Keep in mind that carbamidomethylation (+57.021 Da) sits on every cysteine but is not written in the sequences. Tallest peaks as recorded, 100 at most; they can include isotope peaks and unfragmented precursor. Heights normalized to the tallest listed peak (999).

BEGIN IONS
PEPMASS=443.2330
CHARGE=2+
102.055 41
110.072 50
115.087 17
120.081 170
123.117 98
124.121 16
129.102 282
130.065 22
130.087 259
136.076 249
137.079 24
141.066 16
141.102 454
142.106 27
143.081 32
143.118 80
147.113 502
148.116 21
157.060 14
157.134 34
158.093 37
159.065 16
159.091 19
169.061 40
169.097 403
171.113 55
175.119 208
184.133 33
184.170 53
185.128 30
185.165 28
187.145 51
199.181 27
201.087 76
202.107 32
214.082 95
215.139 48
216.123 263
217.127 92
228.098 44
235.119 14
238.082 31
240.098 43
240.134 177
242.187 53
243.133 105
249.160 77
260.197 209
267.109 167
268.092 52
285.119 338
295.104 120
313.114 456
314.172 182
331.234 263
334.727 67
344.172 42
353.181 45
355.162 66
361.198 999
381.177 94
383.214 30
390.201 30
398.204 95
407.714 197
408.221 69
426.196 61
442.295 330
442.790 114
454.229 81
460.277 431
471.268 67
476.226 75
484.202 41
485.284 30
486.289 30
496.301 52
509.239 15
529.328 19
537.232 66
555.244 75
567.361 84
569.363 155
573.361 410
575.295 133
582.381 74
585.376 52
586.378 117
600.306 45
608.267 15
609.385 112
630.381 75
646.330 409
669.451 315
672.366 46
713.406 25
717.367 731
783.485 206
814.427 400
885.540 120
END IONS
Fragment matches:
ion	m/z
y1	175.119
y2	361.198
y3	476.226
y4	575.295
y5	646.330
y6	717.367
y7	814.427
y7++	407.714
b2	169.097
b3	240.134
y1-NH3	158.093
y2-NH3	344.172
a2	141.102
int PAAVD	454.229
imm W	159.091
a2 iso1	142.106
Best match: APAAVDWR
Probability: 0.99
Molecular formula: C40H60N12O11
Precursor error: +1.1 ppm
Intensity explained: 34%
Bond coverage: 7 of 7
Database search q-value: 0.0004
Organism: Trypanosoma brucei
Neutral mass: 884.451 Da

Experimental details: The biological material was derived from Trypanosoma brucei. Conditions of this sample: material: cells; time: bloodstream form. Proteolysis was carried out with trypsin. The mass spectrometer was Q Exactive. Peaks come from MaxQuant's processed lists, in which most multiply charged fragments are given as 1+.